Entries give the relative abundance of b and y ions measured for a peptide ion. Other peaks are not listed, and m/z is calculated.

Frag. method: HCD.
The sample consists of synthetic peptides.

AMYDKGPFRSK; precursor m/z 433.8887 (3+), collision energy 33
147.113 9 y1
203.085 5 b2
234.145 7 y2
317.687 4 y5 2+
346.198 6 y6 2+
390.246 4 y3
410.245 30 y7 2+
467.759 18 y8 2+
537.314 6 y4
549.291 33 y9 2+
614.811 11 y10 2+
634.367 33 y5
691.389 100 y6
819.484 21 y7
934.510 14 y8
1097.574 2 y9

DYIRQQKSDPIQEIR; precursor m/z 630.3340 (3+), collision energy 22
175.119 2 y1
279.098 3 b2
288.203 17 y2
378.224 19 y6 2+
417.246 1 y3
435.738 1 y7 2+
466.751 4 b7 2+
479.254 1 y8 2+
510.267 9 b8 2+
543.301 2 y9 2+
545.304 4 y4
548.283 1 b4
567.781 100 b9 2+
616.307 3 b10 2+
658.388 1 y5
672.849 3 b11 2+
676.341 2 b5
736.878 2 b12 2+
749.410 1 y12 2+
755.441 46 y6
801.400 18 b13 2+
804.400 5 b6
805.952 2 y13 2+
857.942 2 b14 2+
870.468 4 y7
957.500 6 y8

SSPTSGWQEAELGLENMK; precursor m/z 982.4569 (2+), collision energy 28
147.113 3 y1
278.153 3 y2
373.172 4 b4
392.196 9 y3
460.204 2 b5
521.239 10 y4
634.323 5 y5
691.344 26 y6
703.305 7 b7
796.375 3 y14 2+
804.428 16 y7
831.363 4 b8
846.898 1 y15 2+
895.425 100 y16 2+
933.471 14 y8
938.941 3 y17 2+
960.406 3 b9
1004.508 17 y9
1031.443 2 b10
1133.551 21 y10
1261.609 22 y11
1273.570 1 b12
1447.689 6 y12
1504.710 9 y13
1591.742 5 y14
1692.790 1 y15

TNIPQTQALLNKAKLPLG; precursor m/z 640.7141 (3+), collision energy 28
189.123 1 y2
216.098 95 b2
286.176 30 y3
329.182 14 b3
399.260 5 y4
420.769 1 y8 2+
477.311 1 y9 2+
598.392 1 y6
633.401 1 y12 2+
683.924 4 y13 2+
726.487 1 y7
747.954 6 y14 2+
796.480 100 y15 2+
840.530 2 y8
853.022 10 y16 2+
953.614 2 y9
1137.735 1 y11
1366.842 1 y13

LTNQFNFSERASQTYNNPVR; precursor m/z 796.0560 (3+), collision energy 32
175.119 42 y1
215.139 40 b2
329.182 8 b3
371.240 18 y3
457.241 17 b4
485.283 7 y4
599.326 32 y5
653.337 17 y11 2+
698.336 35 b12 2+
717.858 6 y12 2+
718.352 21 b6
761.374 64 y13 2+
762.389 63 y6
834.908 44 y14 2+
863.437 26 y7
891.930 100 y15 2+
965.464 96 y16 2+
991.496 22 y8
1029.493 40 y17 2+
1078.528 58 y9
1086.515 60 y18 2+
1137.038 7 y19 2+
1149.565 5 y10

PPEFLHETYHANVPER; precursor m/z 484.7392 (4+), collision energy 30
175.119 24 y1
195.113 2 b2
201.111 10 y3 2+
304.162 3 y2
324.155 3 b3
361.187 12 b6 2+
401.214 100 y3
411.714 22 y7 2+
417.865 29 b10 3+
425.708 9 b7 2+
441.544 11 b11 3+
451.550 9 y11 3+
471.224 10 b4
476.232 16 b8 2+
479.558 46 b12 3+
493.246 9 y8 2+
500.283 18 y4
512.581 5 b13 3+
538.267 8 y13 3+
543.770 17 y9 2+
557.764 10 b9 2+
581.281 10 y14 3+
584.308 17 b5
608.291 34 y10 2+
613.632 96 y15 3+
626.293 18 b10 2+
661.812 6 b11 2+
676.821 25 y11 2+
685.363 32 y6
718.833 13 b12 2+
733.363 7 y12 2+
806.897 16 y13 2+
822.422 7 y7
871.418 10 y14 2+
951.457 3 b8
1086.533 3 y9
1114.520 5 b9

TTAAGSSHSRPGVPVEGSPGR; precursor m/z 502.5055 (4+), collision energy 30
165.100 6 y3 2+
203.103 18 b2
208.616 1 y4 2+
232.140 2 y2
274.140 1 b3
329.193 13 y3
399.709 19 y8 2+
403.871 1 b13 3+
416.225 5 y4
436.221 1 b14 3+
469.244 3 b15 3+
473.247 34 y5
477.920 3 y14 3+
506.931 2 y15 3+
526.280 2 y11 2+
531.266 2 b17 3+
535.941 2 y16 3+
554.948 14 y17 3+
555.768 3 b12 2+
560.276 3 b18 3+
578.627 21 y18 3+
602.306 100 y19 3+
604.331 3 y12 2+
605.302 23 b13 2+
635.989 15 y20 3+
647.847 9 y13 2+
653.829 3 b14 2+
701.358 6 y7
703.363 6 b15 2+
716.376 8 y14 2+
759.892 5 y15 2+
796.395 1 b17 2+
798.410 8 y8
803.408 3 y16 2+
831.919 10 y17 2+
867.438 4 y18 2+

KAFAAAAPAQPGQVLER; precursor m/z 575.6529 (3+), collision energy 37
175.119 28 y1
200.139 4 b2
347.208 3 b3
399.727 12 y7 2+
400.227 6 b9 2+
417.246 8 y3
418.245 4 b4
489.282 4 b5
516.314 9 y4
560.319 17 b6
631.356 52 b7
644.373 8 y5
701.394 27 y6
728.409 4 b8
763.410 3 y15 2+
798.447 100 y7
799.446 43 b9
926.505 4 y8
927.505 4 b10

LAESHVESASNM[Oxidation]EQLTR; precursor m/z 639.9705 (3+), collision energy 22
175.119 27 y1
185.128 28 b2
259.158 4 y4 2+
276.167 58 y2
314.171 4 b3
319.169 1 b6 2+
323.680 3 y5 2+
383.690 7 b7 2+
389.251 56 y3
397.197 31 y6 2+
401.203 1 b4
427.206 9 b8 2+
454.219 62 y7 2+
462.725 18 b9 2+
497.735 67 y8 2+
506.241 15 b10 2+
517.309 67 y4
533.253 11 y9 2+
538.262 6 b5
563.262 29 b11 2+
576.769 15 y10 2+
636.780 86 b12 2+
641.291 5 y11 2+
646.352 100 y5
690.825 3 y12 2+
701.301 29 b13 2+
759.354 3 y13 2+
765.330 29 b14 2+
766.373 29 b7
793.387 39 y6
802.870 6 y14 2+
821.872 17 b15 2+
853.405 17 b8
867.392 35 y15 2+
872.396 10 b16 2+
902.910 22 y16 2+
907.430 31 y7
924.442 43 b9
994.462 23 y8
1011.474 25 b10
1065.499 2 y9
1125.517 12 b11
1152.531 3 y10
1272.552 3 b12
1281.574 1 y11
1401.595 2 b13

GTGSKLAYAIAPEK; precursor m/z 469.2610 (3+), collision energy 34
147.113 41 y1
159.076 20 b2
187.108 5 y3 2+
276.155 7 y2
373.208 100 y3
431.225 4 b5
444.245 47 y4
544.309 8 b6
557.329 15 y5
615.346 21 b7
624.353 4 y12 2+
628.366 22 y6
778.409 10 b8
791.430 8 y7
849.446 6 b9
862.467 12 y8

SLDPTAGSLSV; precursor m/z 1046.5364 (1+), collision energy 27
201.123 3 b2
205.118 4 y2
316.150 11 b3
413.203 5 b4
462.256 4 y5
514.251 10 b5
533.293 16 y6
585.288 60 b6
634.341 4 y7
642.309 55 b7
729.341 76 b8
731.393 100 y8
842.425 59 b9
846.420 14 y9
929.457 29 b10

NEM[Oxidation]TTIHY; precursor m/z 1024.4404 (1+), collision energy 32
244.093 7 b2
319.140 100 y2
391.128 14 b3
432.224 13 y3
492.176 4 b4
533.272 10 y4
593.224 5 b5
634.320 8 y5
843.367 12 b7

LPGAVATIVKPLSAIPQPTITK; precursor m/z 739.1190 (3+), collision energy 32
147.113 5 y1
211.144 20 b2
248.160 14 y2
268.166 17 b3
339.203 15 b4
361.245 4 y3
392.732 17 y7 2+
438.271 13 b5
449.274 1 y8 2+
462.292 1 y4
475.805 1 b10 2+
509.308 8 b6
524.332 3 b11 2+
559.345 44 y5
580.874 2 b12 2+
610.356 19 b7
624.390 3 b13 2+
633.377 8 y12 2+
659.908 8 b14 2+
687.404 2 y6
697.424 9 y13 2+
716.450 5 b15 2+
723.440 9 b8
746.958 2 y14 2+
784.456 100 y7
803.501 2 y15 2+
822.508 9 b9
854.024 6 y16 2+
889.543 11 y17 2+
897.540 9 y8
939.077 6 y18 2+
950.603 3 b10
968.578 8 y9
974.596 3 y19 2+
1003.106 12 y20 2+
1047.656 1 b11
1051.633 5 y21 2+
1055.609 13 y10
1168.694 4 y11
1247.772 2 b13
1265.746 33 y12
1318.809 5 b14
1393.841 5 y13
1431.893 2 b15
1492.910 2 y14